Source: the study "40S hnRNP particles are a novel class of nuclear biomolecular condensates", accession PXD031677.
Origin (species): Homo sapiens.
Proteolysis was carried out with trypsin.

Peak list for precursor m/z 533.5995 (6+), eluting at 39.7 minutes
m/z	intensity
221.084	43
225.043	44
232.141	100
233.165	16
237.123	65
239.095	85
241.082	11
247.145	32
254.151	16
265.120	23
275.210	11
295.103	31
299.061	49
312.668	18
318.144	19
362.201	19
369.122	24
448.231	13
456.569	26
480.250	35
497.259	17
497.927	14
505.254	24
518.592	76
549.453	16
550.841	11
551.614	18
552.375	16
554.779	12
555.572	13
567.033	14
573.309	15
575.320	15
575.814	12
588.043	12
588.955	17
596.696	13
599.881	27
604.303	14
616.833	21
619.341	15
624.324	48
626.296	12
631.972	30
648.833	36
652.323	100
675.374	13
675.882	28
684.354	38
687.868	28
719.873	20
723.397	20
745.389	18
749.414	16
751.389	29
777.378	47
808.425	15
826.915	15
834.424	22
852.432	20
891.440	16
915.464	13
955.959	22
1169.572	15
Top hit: SRGFGFVTYATVEEVDAAM(ox)NARPHKVDGR
How sure: 98%
Calculated monoisotopic mass: 3195.5520 Da | Matched intensity: 56% | Order not shown by the fragments: S1-F4, Y9-V12, N20-D27, G28-R29
Assignments: 232.14: y2; 237.12: int(TY-CO); 247.15: int(FV); 265.12: int(TY); 448.23: b4; 456.57: y12³⁺; 480.25: y13³⁺; 505.25: b5; 518.59: y14³⁺; 551.61: y15³⁺; 575.32: y10²⁺; 616.83: y11-CH4SO²⁺; 624.32: a6; 648.83: y11²⁺; 652.32: b6; 684.35: y12²⁺; 687.87: y13-CH4SO²⁺; 719.87: y13²⁺; 723.40: a7; 745.39: y14-CH4SO²⁺; 751.39: b7; 777.38: y14²⁺; 826.92: y15²⁺; 834.42: b8-H2O; 852.43: b8; 891.44: y16²⁺; 955.96: y17²⁺; 1169.57: b11-H2O